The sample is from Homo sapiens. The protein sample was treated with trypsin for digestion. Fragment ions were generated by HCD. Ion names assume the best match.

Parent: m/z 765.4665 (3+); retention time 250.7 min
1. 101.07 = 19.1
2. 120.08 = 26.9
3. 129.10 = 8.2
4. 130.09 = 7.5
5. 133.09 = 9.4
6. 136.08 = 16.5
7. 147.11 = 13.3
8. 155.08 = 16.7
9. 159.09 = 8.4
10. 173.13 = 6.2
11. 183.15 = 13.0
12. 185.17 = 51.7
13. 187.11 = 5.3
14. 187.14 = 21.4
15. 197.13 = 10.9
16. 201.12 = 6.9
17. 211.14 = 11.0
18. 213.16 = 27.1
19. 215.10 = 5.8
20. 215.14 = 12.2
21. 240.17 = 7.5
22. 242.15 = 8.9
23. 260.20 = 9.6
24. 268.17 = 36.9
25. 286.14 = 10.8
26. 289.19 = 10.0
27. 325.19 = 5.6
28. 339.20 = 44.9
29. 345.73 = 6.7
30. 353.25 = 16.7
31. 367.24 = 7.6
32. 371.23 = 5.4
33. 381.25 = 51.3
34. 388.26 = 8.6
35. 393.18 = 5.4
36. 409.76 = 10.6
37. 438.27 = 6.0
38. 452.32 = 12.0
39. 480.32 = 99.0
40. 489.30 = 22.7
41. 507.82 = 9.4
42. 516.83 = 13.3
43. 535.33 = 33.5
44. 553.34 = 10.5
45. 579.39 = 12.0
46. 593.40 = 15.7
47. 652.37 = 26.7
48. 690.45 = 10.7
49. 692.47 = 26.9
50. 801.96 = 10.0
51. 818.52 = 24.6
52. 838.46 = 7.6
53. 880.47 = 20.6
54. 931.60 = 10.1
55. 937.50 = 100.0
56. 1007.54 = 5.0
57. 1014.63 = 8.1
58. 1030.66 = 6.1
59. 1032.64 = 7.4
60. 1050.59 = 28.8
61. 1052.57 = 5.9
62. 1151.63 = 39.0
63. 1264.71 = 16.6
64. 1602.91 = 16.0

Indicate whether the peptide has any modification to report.
None.

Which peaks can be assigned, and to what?
- 147.11: y1+
- 260.20: y2+
- 388.26: y3+
- 489.30: y4+
- 652.37: y5+
- 880.47: y7+
- 937.50: y8+
- 1050.59: y9+
- 1151.63: y10+
- 1264.71: y11+
- 1602.91: y14+
- 801.96: y14++
- 213.16: b2+
- 367.24: b4+
- 480.32: b5+
- 593.40: b6+
- 692.47: b7+
- 1030.66: b10+
- 129.10: y1-H2O+
- 130.09: y1-NH3+
- 371.23: y3-NH3+
- 185.17: a2+
- 452.32: a5+
- 155.08: int PG
- 183.15: int LP-CO
- 187.14: int IT-CO
- 197.13: int VP
- 211.14: int LP
- 215.14: int IT
- 242.15: int LQ
- 268.17: int LPG
- 286.14: int LGD
- 339.20: int PLQ
- 381.25: int LPGL
- 393.18: int YTQ
- 438.27: int VPLQ
- 553.34: int PLQIT
- 101.07: Imm-Q
- 136.08: Imm-Y

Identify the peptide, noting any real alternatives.
VLPGLLVPLQITLGDIYTQLK (secure)

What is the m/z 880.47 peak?
For m/z 880.47, the assignment is y7+: the last 7 residues (DIYTQLK), charge 1+.

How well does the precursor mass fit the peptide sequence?
m/z calculated: 765.4626. Resulting error: +5.0 ppm.